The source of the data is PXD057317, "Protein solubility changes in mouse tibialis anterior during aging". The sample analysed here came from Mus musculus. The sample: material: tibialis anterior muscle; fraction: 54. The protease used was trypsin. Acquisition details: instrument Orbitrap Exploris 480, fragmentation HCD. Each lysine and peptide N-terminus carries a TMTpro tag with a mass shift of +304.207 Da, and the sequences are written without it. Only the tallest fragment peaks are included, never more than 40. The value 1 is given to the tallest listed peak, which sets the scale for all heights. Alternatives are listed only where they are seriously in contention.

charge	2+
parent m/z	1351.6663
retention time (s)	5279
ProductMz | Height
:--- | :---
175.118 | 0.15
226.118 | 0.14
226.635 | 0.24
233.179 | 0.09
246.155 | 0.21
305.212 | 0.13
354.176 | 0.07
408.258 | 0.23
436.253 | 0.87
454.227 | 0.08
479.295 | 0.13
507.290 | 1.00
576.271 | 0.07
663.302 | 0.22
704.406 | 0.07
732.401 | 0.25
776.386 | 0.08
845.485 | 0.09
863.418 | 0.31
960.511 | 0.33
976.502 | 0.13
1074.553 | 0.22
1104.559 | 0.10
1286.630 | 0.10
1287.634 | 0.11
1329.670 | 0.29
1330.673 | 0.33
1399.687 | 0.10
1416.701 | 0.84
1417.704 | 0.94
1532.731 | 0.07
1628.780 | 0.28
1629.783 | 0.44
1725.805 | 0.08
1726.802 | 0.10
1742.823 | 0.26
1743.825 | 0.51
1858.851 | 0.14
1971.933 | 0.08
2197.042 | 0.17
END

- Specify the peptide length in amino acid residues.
  It has 22 residues.

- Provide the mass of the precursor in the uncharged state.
  Evaluating 2 × (m/z − 1.00728) gives 2701.318 Da.

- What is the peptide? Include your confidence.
  MAPQLDNPDSPQQISISNSEAR
Probability: 0.99
Other candidates: none

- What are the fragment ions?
  - 175.12: y1
- 226.12: int(PQ)
- 246.16: y2
- 305.21: tag ion
- 354.18: int(PQQ)
- 408.26: a1
- 436.25: b1
- 454.23: int(PQLD)
- 479.30: a2
- 507.29: b2
- 576.27: y5
- 663.30: y6
- 704.41: a4
- 732.40: b4
- 776.39: y7
- 845.49: b5
- 863.42: y8
- 960.51: b6
- 976.50: y9
- 1074.55: b7
- 1104.56: y10
- 1286.63: b9
- 1287.63: b9 13C
- 1329.67: y12
- 1330.67: y12 13C
- 1399.69: y13-NH3
- 1416.70: y13
- 1417.70: y13 13C
- 1628.78: y15
- 1629.78: y15 13C
- 1725.81: y16-NH3
- 1726.80: y16-NH3 13C
- 1742.82: y16
- 1743.83: y16 13C

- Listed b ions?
  b1, b2, b4, b5, b6, b7 and b9.